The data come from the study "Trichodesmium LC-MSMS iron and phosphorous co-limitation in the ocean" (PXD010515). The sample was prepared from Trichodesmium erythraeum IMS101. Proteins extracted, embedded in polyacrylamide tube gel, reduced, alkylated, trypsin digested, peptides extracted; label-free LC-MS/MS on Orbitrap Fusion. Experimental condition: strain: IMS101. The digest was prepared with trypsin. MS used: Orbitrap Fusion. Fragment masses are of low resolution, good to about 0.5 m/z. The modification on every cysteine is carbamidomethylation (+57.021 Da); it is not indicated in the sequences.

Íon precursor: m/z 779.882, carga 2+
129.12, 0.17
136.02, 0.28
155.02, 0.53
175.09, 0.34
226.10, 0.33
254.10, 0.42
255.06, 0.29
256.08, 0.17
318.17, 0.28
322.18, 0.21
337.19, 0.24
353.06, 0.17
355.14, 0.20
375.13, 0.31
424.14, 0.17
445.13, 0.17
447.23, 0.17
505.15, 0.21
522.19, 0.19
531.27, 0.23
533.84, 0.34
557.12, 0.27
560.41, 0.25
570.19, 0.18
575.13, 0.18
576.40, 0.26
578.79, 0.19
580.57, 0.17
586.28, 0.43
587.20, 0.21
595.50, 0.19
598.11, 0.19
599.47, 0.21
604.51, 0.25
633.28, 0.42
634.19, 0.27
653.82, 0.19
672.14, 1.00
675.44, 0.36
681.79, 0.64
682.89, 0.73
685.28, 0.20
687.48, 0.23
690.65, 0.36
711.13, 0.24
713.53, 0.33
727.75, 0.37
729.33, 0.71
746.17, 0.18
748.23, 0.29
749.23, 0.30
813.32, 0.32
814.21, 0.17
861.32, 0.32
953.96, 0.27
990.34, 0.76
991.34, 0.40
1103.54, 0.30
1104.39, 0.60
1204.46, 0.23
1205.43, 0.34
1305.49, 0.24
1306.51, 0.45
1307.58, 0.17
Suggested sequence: PGVTTLELDEEAER (confidence 99%)
Modified residues: none
Formula: C65H107N17O27
Calculated mass: 1557.7522 Da
Explained intensity: 27%
Protein: Methionine aminopeptidase (map, Q119F6)
Residues: 37-50
Protein's organism: Trichodesmium erythraeum
Fragment ions: 175.09 = y1 +R, 375.13 = y3 +AE, 633.28 = y5 +EE, 748.23 = y6 +D, 861.32 = y7 +L, 990.34 = y8 +E, 1103.54 = y9 +L, 1204.46 = y10 +T, 1305.49 = y11 +T, 155.02 = b2 +PG, 254.10 = b3 +V, 355.14 = b4 +T, 337.19 = b4-H2O, 226.10 = a3, 991.34 = y8+i